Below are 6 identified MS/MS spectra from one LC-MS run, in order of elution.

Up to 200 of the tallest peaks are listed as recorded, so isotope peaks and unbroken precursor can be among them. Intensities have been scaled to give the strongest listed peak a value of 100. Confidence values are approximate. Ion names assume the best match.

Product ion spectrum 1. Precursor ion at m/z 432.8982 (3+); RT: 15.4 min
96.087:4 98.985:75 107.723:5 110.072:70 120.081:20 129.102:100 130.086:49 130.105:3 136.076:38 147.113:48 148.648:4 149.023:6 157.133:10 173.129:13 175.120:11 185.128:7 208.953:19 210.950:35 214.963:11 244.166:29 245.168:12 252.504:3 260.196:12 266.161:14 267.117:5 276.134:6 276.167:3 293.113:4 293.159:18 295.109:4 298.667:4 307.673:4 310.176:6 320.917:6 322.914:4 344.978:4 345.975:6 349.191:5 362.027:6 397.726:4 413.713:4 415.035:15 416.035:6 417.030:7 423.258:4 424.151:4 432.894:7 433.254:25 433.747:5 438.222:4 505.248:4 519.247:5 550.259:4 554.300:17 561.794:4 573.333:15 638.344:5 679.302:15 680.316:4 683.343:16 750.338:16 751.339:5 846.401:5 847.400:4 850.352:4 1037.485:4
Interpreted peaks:
y1 +K	147.113
y2 +L	260.196
y3 +Y	423.258
y4 +M	554.300
y5 +E	683.343
y6 +Y	846.401
b2 +HK	266.161
b5(2+) +GKY	307.673
b8 +EMY	1037.485
b8(2+)	519.247
y1-18	129.102
y1-17	130.086
b5-18(2+)	298.667
parent(3+)	432.894
internal-YEM	424.151
Imm-H	110.072
Imm-Y	136.076
y1-18 isotope	130.105
y6 isotope	847.400
Top candidate: HKGKYEMYLK
Est. probability: 99%
Close rivals: none found

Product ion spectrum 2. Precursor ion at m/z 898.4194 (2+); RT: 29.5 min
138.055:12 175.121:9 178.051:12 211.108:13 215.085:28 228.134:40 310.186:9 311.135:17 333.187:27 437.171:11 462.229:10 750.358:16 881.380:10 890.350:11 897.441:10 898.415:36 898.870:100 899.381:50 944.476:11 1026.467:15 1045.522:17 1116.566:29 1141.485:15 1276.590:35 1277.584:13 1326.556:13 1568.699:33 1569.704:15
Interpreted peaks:
y9	944.476
y10 +T	1045.522
y11 +A	1116.566
y12 +C[Carbamidomethyl]	1276.590
y14 +YE	1568.699
b2 +VQ	228.134
b2-17	211.108
parent(2+)	898.415
y12 isotope	1277.584
y14 isotope	1569.704
Top candidate: VQYEC[Carbamidomethyl]ATGYYTAGGKK
Est. probability: 90%
Close rivals: none found

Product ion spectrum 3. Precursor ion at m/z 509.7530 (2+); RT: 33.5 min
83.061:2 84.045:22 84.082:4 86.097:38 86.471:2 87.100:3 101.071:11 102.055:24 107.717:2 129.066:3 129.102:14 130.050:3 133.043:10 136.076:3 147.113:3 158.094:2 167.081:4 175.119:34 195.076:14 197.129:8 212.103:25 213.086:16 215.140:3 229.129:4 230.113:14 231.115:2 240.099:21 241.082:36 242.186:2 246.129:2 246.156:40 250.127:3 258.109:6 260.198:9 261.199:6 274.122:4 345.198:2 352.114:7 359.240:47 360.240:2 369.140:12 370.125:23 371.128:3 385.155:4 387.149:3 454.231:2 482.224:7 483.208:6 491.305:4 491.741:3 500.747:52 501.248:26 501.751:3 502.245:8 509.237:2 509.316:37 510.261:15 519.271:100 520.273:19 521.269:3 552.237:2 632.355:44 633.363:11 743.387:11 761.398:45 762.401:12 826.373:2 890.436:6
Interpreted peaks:
y1 +R	175.119
y2 +A	246.156
y3 +L	359.240
y4 +C[Carbamidomethyl]	519.271
y5 +L	632.355
y6 +E	761.398
y7 +E	890.436
b2 +QE	258.109
b3 +E	387.149
y1-17	158.094
y2-17	229.129
y4-17	502.245
y6-18	743.387
b2-18	240.099
b2-17	241.082
b3-18	369.140
b3-17	370.125
b4-18	482.224
b4-17	483.208
b7-18	826.373
a1	101.071
a2	230.113
parent-18(2+)	500.747
internal-LC[Carbamidomethyl]-28	246.129
internal-LC[Carbamidomethyl]	274.122
Imm-E-18	84.045
Imm-L/I	86.097
Imm-E	102.055
Imm-C(cam)	133.043
Imm-L/I isotope	87.100
a2 isotope	231.115
y3 isotope	360.240
b3-17 isotope	371.128
parent-18(2+) isotope	501.248
parent-18(2+) 2nd isotope	501.751
y4 isotope	520.273
y5 isotope	633.363
y6 isotope	762.401
Top candidate: QEELC[Carbamidomethyl]LAR
Est. probability: 99%
Close rivals: none found

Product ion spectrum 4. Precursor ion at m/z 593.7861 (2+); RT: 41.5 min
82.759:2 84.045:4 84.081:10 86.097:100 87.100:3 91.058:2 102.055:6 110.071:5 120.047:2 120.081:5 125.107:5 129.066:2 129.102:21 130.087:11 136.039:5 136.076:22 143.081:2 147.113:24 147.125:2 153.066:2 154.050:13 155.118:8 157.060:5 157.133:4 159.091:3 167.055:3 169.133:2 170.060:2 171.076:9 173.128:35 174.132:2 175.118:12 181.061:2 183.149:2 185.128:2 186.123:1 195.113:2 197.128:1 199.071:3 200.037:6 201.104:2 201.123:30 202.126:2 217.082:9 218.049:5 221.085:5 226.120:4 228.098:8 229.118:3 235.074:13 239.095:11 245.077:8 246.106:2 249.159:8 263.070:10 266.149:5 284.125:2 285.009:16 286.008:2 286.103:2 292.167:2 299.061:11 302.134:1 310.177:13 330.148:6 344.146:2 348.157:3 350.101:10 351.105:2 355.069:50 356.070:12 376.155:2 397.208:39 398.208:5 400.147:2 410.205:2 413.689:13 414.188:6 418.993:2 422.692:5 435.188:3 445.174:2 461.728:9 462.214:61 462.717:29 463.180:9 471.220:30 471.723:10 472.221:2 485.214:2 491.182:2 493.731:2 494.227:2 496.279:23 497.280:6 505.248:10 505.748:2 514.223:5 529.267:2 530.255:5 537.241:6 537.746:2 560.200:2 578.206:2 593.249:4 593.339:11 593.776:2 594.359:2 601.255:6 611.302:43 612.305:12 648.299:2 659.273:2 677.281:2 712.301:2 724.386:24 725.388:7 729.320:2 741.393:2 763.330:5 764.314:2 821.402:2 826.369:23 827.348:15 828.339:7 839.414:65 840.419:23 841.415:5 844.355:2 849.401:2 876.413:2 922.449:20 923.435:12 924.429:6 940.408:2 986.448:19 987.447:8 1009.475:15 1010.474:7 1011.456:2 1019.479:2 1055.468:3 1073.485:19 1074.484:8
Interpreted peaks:
y1 +K	147.113
y2 +Y	310.177
y3 +S	397.208
y4 +V	496.279
y5 +D	611.302
y6 +I	724.386
y7 +D	839.414
y8 +M[Oxidation]	986.448
y8(2+)	493.731
y9 +S	1073.485
y9(2+)	537.241
b2 +LS	201.123
b3 +M[Oxidation]	348.157
b4 +D	463.180
y1-18	129.102
y1-17	130.087
y2-18	292.167
y7-18	821.402
y8-64	922.449
y8-64(2+)	461.728
y8-17(2+)	485.214
y9-18	1055.468
y9-64(2+)	505.248
b3-18	330.148
b4-18	445.174
a2	173.128
a4	435.188
internal-DI	229.118
internal-SM[Oxidation]	235.074
internal-M[Oxidation]D	263.070
internal-DVS-18	284.125
internal-DVS	302.134
internal-DID	344.146
internal-SM[Oxidation]D	350.101
internal-M[Oxidation]DI	376.155
internal-M[Oxidation]DID	491.182
Imm-K-17	84.081
Imm-L/I	86.097
Imm-Y	136.076
Imm-L/I isotope	87.100
a2 isotope	174.132
b2 isotope	202.126
internal-SM[Oxidation]D isotope	351.105
y3 isotope	398.208
y4 isotope	497.280
y9-64(2+) isotope	505.748
y9(2+) isotope	537.746
y5 isotope	612.305
y6 isotope	725.388
y7 isotope	840.419
y7 2nd isotope	841.415
y8 isotope	987.447
y9 isotope	1074.484
Top candidate: LSM[Oxidation]DIDVSYK
Est. probability: 99%
Close rivals: none found

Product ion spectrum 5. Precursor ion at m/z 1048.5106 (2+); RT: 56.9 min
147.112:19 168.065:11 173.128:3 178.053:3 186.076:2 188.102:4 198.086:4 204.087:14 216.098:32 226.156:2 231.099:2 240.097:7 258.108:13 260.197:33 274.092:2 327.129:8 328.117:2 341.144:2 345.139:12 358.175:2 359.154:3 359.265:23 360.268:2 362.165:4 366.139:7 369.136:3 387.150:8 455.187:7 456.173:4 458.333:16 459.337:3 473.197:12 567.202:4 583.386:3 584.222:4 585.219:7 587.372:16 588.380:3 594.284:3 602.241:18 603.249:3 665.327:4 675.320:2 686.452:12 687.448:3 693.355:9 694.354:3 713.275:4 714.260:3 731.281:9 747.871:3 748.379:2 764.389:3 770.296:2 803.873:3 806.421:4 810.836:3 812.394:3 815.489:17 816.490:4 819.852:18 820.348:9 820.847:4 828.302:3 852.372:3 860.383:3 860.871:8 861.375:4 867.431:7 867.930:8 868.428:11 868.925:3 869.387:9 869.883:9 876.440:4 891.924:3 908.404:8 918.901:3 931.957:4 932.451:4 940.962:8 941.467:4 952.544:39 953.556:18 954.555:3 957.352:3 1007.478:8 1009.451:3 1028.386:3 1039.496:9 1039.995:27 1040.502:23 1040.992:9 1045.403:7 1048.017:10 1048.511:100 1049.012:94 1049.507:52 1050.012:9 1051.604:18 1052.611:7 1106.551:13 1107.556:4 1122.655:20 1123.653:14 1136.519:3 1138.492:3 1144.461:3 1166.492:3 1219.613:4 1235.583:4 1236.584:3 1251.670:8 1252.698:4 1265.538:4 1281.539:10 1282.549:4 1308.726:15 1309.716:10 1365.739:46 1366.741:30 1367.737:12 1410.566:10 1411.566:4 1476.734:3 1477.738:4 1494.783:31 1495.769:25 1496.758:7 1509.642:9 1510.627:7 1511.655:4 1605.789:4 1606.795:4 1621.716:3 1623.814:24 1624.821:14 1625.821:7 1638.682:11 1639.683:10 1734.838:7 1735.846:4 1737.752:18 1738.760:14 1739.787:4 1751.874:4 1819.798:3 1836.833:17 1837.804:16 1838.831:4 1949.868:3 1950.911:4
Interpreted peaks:
y1 +K	147.112
y2 +I	260.197
y3 +V	359.265
y4 +V	458.333
y5 +E	587.372
y6 +V	686.452
y7 +E	815.489
y8 +H	952.544
y9 +V	1051.604
y10 +A	1122.655
y11 +E	1251.670
y12 +G	1308.726
y13 +G	1365.739
y14 +E	1494.783
y15 +E	1623.814
y16 +Q	1751.874
y16(2+)	876.440
y17(2+) +E	940.962
b2 +NT	216.098
b3 +E	345.139
b4 +Q	473.197
b5 +E	602.241
b6 +E	731.281
b10	1045.403
b11 +V	1144.461
b12 +H	1281.539
b13 +E	1410.566
b14 +V	1509.642
b15 +E	1638.682
b15(2+)	819.852
b16 +V	1737.752
b16(2+)	869.387
b17 +V	1836.833
b17(2+)	918.901
y14-17	1477.738
y15-18	1605.789
y16-17	1734.838
y16-18(2+)	867.431
y17-18(2+)	931.957
b2-18	198.086
b3-18	327.129
b3-17	328.117
b4-18	455.187
b4-17	456.173
b5-18	584.222
b5-17	585.219
b6-18	713.275
b6-17	714.260
b7-18	770.296
b8-17	828.302
b9-17	957.352
b10-17	1028.386
b15-18(2+)	810.836
b16-18(2+)	860.383
b16-17(2+)	860.871
b17-17	1819.798
a2	188.102
parent-18(2+)	1039.496
parent-17(2+)	1039.995
parent(2+)	1048.511
internal-TE	231.099
internal-EQ-18	240.097
internal-EQ	258.108
internal-TEQ-18	341.144
internal-TEQ	359.154
internal-EQE	387.150
y3 isotope	360.268
y4 isotope	459.337
y5 isotope	588.380
b5 isotope	603.249
y7 isotope	816.490
b15(2+) isotope	820.348
b15(2+) 2nd isotope	820.847
b16-17(2+) isotope	861.375
y16-18(2+) isotope	867.930
y16-18(2+) 2nd isotope	868.428
y16-18(2+) 3rd isotope	868.925
b16(2+) isotope	869.883
y17-18(2+) isotope	932.451
y17(2+) isotope	941.467
y8 isotope	953.556
y8 2nd isotope	954.555
parent-17(2+) isotope	1040.502
parent(2+) isotope	1049.012
parent(2+) 2nd isotope	1049.507
parent(2+) 3rd isotope	1050.012
y9 isotope	1052.611
y10 isotope	1123.653
b12 isotope	1282.549
y13 isotope	1366.741
y13 2nd isotope	1367.737
b13 isotope	1411.566
y15-18 isotope	1606.795
y15 isotope	1624.821
y15 2nd isotope	1625.821
b15 isotope	1639.683
y16-17 isotope	1735.846
b16 isotope	1738.760
Top candidate: NTEQEEGGEAVHEVEVVIK
Est. probability: 99%
Close rivals: none found

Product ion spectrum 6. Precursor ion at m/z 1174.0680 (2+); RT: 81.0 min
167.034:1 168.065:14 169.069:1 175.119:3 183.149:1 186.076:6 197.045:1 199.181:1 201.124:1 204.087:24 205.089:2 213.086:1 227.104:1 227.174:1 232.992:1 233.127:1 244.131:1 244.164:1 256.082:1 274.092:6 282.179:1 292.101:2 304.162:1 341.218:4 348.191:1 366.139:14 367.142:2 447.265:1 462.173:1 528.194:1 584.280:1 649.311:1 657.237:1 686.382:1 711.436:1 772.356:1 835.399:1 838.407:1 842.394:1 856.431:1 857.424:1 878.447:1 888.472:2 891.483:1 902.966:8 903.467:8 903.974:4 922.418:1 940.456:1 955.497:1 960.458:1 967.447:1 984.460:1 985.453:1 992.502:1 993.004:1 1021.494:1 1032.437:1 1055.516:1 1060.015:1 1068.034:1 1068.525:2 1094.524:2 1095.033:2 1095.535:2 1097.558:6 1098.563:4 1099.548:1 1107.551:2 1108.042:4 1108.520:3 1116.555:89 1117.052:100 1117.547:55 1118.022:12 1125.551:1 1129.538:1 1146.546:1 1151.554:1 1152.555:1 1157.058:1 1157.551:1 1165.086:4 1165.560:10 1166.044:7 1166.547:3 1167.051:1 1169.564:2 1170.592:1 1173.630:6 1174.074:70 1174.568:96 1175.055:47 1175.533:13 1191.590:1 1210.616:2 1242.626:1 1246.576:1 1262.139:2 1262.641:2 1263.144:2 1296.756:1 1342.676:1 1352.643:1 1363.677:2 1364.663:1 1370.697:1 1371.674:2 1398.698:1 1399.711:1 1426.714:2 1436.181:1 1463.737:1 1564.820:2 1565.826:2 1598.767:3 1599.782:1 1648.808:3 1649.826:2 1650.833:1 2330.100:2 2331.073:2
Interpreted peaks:
y1 +R	175.119
y6	649.311
y8 +SW	922.418
y9 +V	1021.494
y11 +GI	1191.590
y13 +AT	1363.677
y15 +WV	1648.808
y16(2+) +R	902.966
y19(2+) +NTD	1068.034
y20(2+) +P	1116.555
b2 +DP	213.086
b8	984.460
y4-17	462.173
y20-18(2+)	1107.551
parent-17(2+)	1165.560
internal-PNTDR	584.280
y16(2+) isotope	903.467
y16(2+) 2nd isotope	903.974
y20(2+) isotope	1117.052
y20(2+) 2nd isotope	1117.547
Top candidate: DPNTDRWVATGIVSWGIGC[Carbamidomethyl]SR
Est. probability: 90%
Close rivals: none found

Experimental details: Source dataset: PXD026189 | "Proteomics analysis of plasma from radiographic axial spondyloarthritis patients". Sample from Homo sapiens. Sample details: material: depleted plasma; treatment: adalimumab; clinical group: axial spondyloarthritis, responder. Protein digestion was performed with trypsin. The mass spectrometer was Q Exactive HF.